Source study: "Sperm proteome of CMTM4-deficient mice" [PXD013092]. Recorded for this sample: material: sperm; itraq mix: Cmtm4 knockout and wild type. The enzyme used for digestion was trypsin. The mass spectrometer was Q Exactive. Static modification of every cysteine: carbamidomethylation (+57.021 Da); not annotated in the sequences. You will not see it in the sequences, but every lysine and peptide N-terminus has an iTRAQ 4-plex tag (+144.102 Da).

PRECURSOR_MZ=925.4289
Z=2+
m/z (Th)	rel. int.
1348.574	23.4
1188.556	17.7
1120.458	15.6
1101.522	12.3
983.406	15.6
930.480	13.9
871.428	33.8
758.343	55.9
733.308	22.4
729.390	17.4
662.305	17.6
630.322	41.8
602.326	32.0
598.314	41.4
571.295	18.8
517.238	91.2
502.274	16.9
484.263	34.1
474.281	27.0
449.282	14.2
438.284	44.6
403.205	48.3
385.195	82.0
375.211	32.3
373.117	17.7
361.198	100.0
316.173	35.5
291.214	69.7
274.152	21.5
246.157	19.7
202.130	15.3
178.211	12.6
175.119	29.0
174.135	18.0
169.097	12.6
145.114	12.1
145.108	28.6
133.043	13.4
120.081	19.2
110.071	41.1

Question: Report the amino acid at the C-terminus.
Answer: Lysine, written K.

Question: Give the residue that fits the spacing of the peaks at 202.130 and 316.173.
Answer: Measured gap 114.043 versus residue mass 114.043: a match to asparagine (N).

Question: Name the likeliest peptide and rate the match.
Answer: GNSVCSTELCCFK
Estimated probability: 99%
Also possible: nothing close

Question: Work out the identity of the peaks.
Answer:
291.214 → y1
438.284 → y2
598.314 → y3
758.343 → y4
871.428 → y5
1101.522 → y7
1188.556 → y8
1348.574 → y9
202.130 → b1
316.173 → b2
403.205 → b3
502.274 → b4
662.305 → b5
385.195 → b3-H2O
484.263 → b4-H2O
174.135 → a1
375.211 → a3
474.281 → a4
120.081 → immonium F
133.043 → immonium C(cam)
145.108 → cleaved tag

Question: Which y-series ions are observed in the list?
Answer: y1, y2, y3, y4, y5, y7, y8 and y9.